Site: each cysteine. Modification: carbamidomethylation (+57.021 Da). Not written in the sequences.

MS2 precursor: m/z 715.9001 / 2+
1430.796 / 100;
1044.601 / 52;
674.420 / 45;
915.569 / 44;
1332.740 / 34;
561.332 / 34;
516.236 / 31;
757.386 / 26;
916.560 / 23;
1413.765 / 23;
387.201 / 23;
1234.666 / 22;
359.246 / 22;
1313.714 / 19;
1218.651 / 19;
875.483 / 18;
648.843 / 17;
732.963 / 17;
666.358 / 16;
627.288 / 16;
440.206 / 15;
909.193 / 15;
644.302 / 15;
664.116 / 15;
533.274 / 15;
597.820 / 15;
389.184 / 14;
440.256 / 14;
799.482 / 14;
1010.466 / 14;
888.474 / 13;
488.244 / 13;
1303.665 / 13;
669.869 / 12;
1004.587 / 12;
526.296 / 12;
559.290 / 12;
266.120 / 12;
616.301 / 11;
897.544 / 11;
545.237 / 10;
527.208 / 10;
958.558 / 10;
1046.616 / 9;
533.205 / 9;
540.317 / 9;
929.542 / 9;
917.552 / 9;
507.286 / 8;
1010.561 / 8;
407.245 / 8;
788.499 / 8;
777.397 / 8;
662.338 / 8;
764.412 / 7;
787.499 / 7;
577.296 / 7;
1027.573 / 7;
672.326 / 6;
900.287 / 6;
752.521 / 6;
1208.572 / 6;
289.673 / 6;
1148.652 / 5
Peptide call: VGMVQELLRMVR (probable, 90%)
PTMs: none
Elemental formula: C61H111N19O16S2
Calculated monoisotopic mass: 1429.7898 Da
Mass error: -2.9 ppm
Protein match: Leucine-rich repeat-containing protein 75A (Lrrc75a, Q7TSF4)
Location: 55-66
Protein's organism: Mus musculus
Measured neutral mass: 1429.786 Da
Residues the ladder does not order: G2-V4, Q5-E6, R9-R12
Peak labels: 561.332 = y4, 674.420 = y5, 787.499 = y6, 1044.601 = y8, 666.358 = y11²⁺, 387.201 = b4, 644.302 = b6, 757.386 = b7, 1027.573 = y8-NH3, 1313.714 = y11-H2O, 627.288 = b6-NH3, 1430.796 = p

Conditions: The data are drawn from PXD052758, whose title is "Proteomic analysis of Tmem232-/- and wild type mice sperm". The sample was obtained from Mus musculus. Protease for the digest: trypsin. Acquisition was done on timsTOF Pro. Where isotope peaks gave a fragment's charge, it was converted to its singly charged m/z.